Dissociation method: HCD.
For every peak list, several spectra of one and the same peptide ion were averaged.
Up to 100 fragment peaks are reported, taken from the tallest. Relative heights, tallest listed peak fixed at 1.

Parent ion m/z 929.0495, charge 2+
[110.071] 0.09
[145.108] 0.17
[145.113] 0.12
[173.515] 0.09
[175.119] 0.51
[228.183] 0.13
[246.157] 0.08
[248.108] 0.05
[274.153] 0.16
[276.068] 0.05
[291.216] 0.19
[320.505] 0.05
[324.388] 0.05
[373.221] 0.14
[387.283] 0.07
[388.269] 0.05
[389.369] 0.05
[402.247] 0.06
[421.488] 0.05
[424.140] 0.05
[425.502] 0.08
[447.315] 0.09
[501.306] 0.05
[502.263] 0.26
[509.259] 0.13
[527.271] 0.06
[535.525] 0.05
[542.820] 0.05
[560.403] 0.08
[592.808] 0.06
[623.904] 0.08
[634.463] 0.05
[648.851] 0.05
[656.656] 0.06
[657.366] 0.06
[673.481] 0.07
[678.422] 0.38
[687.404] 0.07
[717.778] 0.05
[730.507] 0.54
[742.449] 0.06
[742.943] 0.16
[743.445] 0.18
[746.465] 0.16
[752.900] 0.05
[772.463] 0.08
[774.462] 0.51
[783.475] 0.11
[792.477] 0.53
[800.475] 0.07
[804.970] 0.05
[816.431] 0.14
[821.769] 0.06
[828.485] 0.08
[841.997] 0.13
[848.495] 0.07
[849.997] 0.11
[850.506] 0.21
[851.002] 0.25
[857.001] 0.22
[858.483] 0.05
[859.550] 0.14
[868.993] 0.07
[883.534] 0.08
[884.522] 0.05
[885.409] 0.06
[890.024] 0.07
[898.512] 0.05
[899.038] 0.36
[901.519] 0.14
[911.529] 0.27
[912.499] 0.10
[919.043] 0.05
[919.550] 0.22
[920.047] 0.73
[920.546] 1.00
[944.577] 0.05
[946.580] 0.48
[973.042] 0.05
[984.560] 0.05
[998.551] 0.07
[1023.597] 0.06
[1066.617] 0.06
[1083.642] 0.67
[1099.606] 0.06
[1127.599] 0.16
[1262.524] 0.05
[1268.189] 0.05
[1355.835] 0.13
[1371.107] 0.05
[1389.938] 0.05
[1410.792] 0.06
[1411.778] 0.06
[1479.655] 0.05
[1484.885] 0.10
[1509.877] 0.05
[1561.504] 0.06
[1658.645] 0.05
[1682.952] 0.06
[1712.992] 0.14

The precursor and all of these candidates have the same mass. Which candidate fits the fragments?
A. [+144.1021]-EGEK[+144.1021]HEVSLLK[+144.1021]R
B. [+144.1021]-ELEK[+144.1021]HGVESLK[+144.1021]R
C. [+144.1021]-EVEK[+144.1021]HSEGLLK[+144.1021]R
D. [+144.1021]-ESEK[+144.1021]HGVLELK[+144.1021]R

[+144.1021]-EVEK[+144.1021]HSEGLLK[+144.1021]R, candidate C. Totals of matched b and y ions: 11 for A, 8 for B, 23 for C and 8 for D.

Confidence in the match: 0.99
Interpreted peaks:
H immonium 110.071
tag ion 145.108
y_1 175.119
a_1 246.157
b_1 274.153
b_2 373.221
int(EK[+144.1021]) 402.247
y_2 447.315
b_3 502.263
y_3 560.403
b_8^2 592.808
y_4 673.481
y_9^2 678.422
y_5 730.507
y_10^2 742.943
y_10^2+i 743.445
a_4 746.465
b_4 774.462
y_11-H2O^2 783.475
y_11^2 792.477
b_11^2 841.997
y_6 859.550
a_5 883.534
b_5 911.529
p-H2O^2 920.047
p-NH3^2 920.546
y_7 946.580
b_6 998.551
y_8-NH3 1066.617
y_8 1083.642
a_7 1099.606
b_7 1127.599
y_9 1355.835
b_10 1410.792
b_10+i 1411.778
y_10 1484.885